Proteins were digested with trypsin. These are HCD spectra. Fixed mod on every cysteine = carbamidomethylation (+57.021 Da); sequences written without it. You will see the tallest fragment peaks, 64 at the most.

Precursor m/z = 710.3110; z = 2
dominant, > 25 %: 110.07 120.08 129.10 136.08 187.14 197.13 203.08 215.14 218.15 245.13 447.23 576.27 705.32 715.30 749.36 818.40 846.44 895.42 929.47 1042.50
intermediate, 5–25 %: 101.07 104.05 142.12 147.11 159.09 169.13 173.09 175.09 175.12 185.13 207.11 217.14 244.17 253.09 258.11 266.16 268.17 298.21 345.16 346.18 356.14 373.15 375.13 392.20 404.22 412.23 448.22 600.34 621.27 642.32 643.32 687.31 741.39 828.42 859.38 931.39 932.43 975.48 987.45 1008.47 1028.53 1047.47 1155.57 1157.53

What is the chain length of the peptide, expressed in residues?
A total of 12 residues.

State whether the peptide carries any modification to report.
Reportable modification: yes; cyclisation to pyroglutamate on the N-terminus.

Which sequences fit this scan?
[Gln->pyro-Glu]-QNFDNIEETGNR
Certainty: 0.99
Could also be: n/a

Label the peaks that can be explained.
m/z 101.07: imm Q
m/z 120.08: imm F
m/z 175.12: y1
m/z 345.16: a3
m/z 346.18: y3
m/z 373.15: b3
m/z 447.23: y4
m/z 576.27: y5
m/z 687.31: y6-H2O
m/z 705.32: y6
m/z 715.30: b6
m/z 818.40: y7
m/z 1047.47: y9
Looks chimeric with: ITAADALAHPYSAPYHDPTDEPVADAK (4+), giving y1 147.11, b2 215.14, y2 218.15, y4 404.22, y6 600.34, y10 1042.50, y11 1157.53